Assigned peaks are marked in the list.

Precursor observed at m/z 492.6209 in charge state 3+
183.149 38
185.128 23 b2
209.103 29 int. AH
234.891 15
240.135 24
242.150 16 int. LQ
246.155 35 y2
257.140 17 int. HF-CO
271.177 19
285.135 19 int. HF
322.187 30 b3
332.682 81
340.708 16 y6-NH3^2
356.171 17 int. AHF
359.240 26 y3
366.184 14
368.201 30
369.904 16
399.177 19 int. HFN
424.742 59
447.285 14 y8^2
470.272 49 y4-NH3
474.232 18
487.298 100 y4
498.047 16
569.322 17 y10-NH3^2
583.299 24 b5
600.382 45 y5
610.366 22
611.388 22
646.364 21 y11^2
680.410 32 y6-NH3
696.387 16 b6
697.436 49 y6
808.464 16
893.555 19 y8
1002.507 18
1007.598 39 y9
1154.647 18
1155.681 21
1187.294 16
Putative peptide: LAHFNIT[-18.0106]PLQIAR
How sure: 0.90
Mods: dehydration on T7; Elemental formula: C69H110N20O16; Theoretical neutral mass: 1474.8409 Da; Intensity explained: 59%; From protein: AcrB/AcrD/AcrF family protein (CT2047, Q8KAV4); Position in protein: 197-209; Protein's organism: Chlorobaculum tepidum; Residues the ladder does not order: L1-A2, A12-R13

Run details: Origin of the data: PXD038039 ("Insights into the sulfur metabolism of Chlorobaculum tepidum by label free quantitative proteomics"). Sample organism: Chlorobaculum tepidum TLS. Sample conditions: material: whole cell lysate; time: 40 hours post incubation. The peptides result from digestion with trypsin. Dissociation method: HCD.